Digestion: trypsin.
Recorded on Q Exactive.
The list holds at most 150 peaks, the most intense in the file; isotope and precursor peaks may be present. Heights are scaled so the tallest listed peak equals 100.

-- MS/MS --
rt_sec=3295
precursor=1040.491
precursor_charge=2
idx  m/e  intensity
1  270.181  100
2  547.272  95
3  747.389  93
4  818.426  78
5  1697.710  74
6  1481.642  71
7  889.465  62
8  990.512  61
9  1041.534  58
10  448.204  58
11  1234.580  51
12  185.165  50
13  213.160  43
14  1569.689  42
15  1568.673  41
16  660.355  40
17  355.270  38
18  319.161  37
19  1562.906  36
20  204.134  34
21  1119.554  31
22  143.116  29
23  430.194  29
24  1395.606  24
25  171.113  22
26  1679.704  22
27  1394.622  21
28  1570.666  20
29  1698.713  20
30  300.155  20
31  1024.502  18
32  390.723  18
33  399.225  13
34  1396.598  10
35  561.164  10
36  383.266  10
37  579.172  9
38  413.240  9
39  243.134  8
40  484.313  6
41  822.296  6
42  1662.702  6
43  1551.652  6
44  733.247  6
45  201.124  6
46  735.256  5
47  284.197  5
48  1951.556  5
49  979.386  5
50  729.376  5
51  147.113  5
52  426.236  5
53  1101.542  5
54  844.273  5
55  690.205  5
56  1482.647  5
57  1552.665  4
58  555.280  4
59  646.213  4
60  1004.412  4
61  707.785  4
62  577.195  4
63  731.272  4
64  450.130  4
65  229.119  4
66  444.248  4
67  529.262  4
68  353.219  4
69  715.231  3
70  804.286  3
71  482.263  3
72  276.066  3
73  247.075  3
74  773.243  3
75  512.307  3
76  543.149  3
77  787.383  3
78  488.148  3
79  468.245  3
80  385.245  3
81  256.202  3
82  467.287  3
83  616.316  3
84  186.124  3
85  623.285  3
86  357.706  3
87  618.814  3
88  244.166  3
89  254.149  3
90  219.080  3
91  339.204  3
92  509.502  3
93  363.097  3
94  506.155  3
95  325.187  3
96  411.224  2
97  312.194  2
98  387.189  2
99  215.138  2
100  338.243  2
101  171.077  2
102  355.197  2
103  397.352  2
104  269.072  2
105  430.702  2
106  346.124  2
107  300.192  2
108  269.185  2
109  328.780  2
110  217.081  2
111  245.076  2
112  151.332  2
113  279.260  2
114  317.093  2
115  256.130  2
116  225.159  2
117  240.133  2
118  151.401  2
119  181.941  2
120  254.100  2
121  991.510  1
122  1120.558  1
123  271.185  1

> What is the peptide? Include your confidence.
1. VLGIESSC[Carbamidomethyl]DETAASIVEDGK	99%

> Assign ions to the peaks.
  143.116 internal-LG-CO
  147.113 y1
  171.113 internal-LG
  185.165 a2
  186.124 y2-H2O
  201.124 internal-SI
  204.134 y2
  213.160 b2
  215.138 internal-IE-CO
  217.081 internal-ES
  229.119 internal-VE
  243.134 internal-IE
  245.076 internal-DE
  270.181 b3
  271.185 b3 M+1
  276.066 internal-C[Carbamidomethyl]D
  284.197 internal-LGI
  300.155 internal-GIE
  300.192 internal-SIV
  319.161 y3
  346.124 internal-DET
  355.270 a4
  363.097 internal-SC[Carbamidomethyl]D
  383.266 b4
  387.189 internal-GIES
  413.240 internal-LGIE
  430.194 y4-H2O
  448.204 y4
  450.130 internal-SSC[Carbamidomethyl]D
  484.313 a5
  506.155 internal-C[Carbamidomethyl]DET
  512.307 b5
  529.262 y5-H2O
  547.272 y5
  660.355 y6
  729.376 y7-H2O
  747.389 y7
  818.426 y8
  889.465 y9
  990.512 y10
  991.510 y10 M+1
  1101.542 y11-H2O
  1119.554 y11
  1120.558 y11 M+1
  1234.580 y12
  1394.622 y13
  1481.642 y14
  1482.647 y14 M+1
  1551.652 y15-NH3
  1552.665 y15-NH3 M+1
  1568.673 y15
  1569.689 y15 M+1
  1679.704 y16-H2O
  1697.710 y16
  1698.713 y16 M+1

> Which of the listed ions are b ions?
b2, b3, b4 and b5.

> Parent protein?
tRNA N6-adenosine threonylcarbamoyltransferase (tsaD, A0A0B7GW34, Treponema phagedenis), residues 3 to 22.

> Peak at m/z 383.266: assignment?
For m/z 383.266, the assignment is b4: the first 4 residues (VLGI), charge 1+.